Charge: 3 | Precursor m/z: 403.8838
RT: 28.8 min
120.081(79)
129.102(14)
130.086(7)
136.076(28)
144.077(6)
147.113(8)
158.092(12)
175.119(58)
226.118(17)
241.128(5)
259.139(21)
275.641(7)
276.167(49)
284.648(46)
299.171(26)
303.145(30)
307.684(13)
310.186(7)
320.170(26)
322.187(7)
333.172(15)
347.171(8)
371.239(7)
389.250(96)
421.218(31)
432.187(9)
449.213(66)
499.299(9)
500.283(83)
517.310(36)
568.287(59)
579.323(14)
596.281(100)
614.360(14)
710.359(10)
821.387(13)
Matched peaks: 175.119 -> y1 +R, 276.167 -> y2 +T, 389.250 -> y3 +L, 517.310 -> y4 +Q, 614.360 -> y5 +P, 307.684 -> y5 2+, 320.170 -> b2 +YR, 449.213 -> b3 +E, 596.281 -> b4 +F, 347.171 -> b5 2+ +P, 821.387 -> b6 +Q, 158.092 -> y1-NH3, 259.139 -> y2-NH3, 371.239 -> y3-H2O, 499.299 -> y4-H2O, 500.283 -> y4-NH3, 299.171 -> y5-NH3 2+, 303.145 -> b2-NH3, 432.187 -> b3-NH3, 421.218 -> a3, 568.287 -> a4, 226.118 -> internal PQ, 120.081 -> imm. F, 136.076 -> imm. Y
Suggested sequence: YREFPQLTR (99%)
Modified residues: none
Mass error: -0.5 ppm
Matched intensity: 86%
Bond coverage: 7 of 8
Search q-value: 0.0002
Neutral mass: 1208.630 Da
Order not shown by the fragments: Y1-R2

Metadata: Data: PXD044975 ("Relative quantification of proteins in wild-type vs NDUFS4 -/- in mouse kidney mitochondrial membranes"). Species of origin: Mus musculus. Sample conditions: material: kidney mitochondrial membranes; genotype: wild type; health: healthy; time: age 4-5 weeks. Protease for the digest: trypsin. Note that the data were acquired on Q Exactive HF with HCD fragmentation.